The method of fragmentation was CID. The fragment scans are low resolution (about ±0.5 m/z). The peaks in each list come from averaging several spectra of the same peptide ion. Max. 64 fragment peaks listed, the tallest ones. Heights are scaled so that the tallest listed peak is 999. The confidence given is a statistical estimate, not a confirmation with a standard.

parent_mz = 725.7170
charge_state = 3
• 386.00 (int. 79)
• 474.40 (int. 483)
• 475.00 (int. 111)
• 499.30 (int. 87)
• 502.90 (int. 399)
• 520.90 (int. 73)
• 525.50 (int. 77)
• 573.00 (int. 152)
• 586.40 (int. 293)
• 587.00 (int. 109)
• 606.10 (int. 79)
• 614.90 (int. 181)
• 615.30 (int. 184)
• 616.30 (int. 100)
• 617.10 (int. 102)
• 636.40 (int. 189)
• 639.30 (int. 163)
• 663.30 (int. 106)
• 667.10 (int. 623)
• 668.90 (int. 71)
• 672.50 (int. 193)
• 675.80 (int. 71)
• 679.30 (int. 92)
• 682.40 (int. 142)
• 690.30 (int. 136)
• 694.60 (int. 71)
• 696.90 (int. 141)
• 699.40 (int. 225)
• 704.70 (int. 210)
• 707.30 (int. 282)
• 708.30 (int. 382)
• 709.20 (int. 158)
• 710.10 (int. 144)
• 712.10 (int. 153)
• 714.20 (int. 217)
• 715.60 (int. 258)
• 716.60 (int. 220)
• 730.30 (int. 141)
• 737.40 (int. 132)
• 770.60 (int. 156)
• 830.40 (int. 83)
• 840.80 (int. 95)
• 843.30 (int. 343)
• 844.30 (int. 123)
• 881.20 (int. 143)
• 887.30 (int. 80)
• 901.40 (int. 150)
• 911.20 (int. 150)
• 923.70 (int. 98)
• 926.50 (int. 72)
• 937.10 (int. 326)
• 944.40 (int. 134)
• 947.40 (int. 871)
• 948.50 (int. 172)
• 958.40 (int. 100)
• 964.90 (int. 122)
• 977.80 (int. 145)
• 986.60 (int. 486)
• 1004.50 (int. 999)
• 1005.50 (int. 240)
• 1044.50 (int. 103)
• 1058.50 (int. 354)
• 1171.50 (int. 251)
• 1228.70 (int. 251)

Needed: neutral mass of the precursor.
It comes to 2174.129 Da, via (m/z − 1.00728) × 3.

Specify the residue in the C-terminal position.
That is lysine (K).

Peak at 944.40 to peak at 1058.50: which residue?
Measured gap 114.10 versus residue mass 114.04: a match to asparagine (N).

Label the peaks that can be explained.
ion	m/z
y(6)	636.40
y(7) +T	737.40
y(9) +PI	947.40
y(9) 2+	474.40
y(10) +G	1004.50
y(10) 2+	502.90
y(13) 2+ +TNI	667.10
y(16) 2+ +DVL	830.40
b(6)	730.30
b(7) +L	843.30
b(8) +T	944.40
b(9) +N	1058.50
b(10) +I	1171.50
b(10) 2+	586.40
b(11) +G	1228.70
b(11) 2+	614.90
b(12) 2+ +P	663.30
b(14) 2+ +IT	770.60
b(17) 2+ +DFA	937.10
b(18) 2+ +V	986.60
b(8)-H2O	926.50
b(16) 2+ or y(17)-H2O 2+	901.40
b(7) 13C	844.30
y(9) 13C	948.50
y(10) 13C	1005.50

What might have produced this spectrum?
* LEIC[Carbamidomethyl]DVLTNIGPITDFAVGK (0.99)